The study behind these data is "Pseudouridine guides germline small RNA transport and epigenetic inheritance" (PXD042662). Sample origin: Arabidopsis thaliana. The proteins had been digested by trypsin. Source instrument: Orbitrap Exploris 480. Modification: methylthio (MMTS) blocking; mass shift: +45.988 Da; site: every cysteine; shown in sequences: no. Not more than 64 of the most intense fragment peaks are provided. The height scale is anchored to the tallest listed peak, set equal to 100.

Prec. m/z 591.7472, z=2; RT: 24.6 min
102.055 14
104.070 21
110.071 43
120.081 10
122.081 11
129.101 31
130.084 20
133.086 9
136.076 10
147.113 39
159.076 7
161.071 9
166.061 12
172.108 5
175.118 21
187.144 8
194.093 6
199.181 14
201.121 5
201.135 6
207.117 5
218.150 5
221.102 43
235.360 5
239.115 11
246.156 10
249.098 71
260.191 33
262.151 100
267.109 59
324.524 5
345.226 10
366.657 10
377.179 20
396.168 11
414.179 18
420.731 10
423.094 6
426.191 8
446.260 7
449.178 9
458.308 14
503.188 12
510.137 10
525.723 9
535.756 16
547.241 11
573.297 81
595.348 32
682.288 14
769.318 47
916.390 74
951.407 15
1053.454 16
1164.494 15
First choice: EHFSSCGEIK - very strong, 99%
PTMs: only the fixed ones
Molecular formula: C49H75N13O17S2
Monoisotopic mass: 1181.4845 Da
Precursor error: -4.0 ppm
Share of listed intensity explained: 43%
Bond coverage: 6 of 9
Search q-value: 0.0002
Assigned peaks:
147.11 → y1
446.26 → y4
682.29 → y6
769.32 → y7
916.39 → y8
1053.45 → y9
267.11 → b2
414.18 → b3
129.10 → y1-18
130.08 → y1-17
249.10 → b2-18
396.17 → b3-18
102.06 → a1
239.12 → a2
110.07 → H immonium
120.08 → F immonium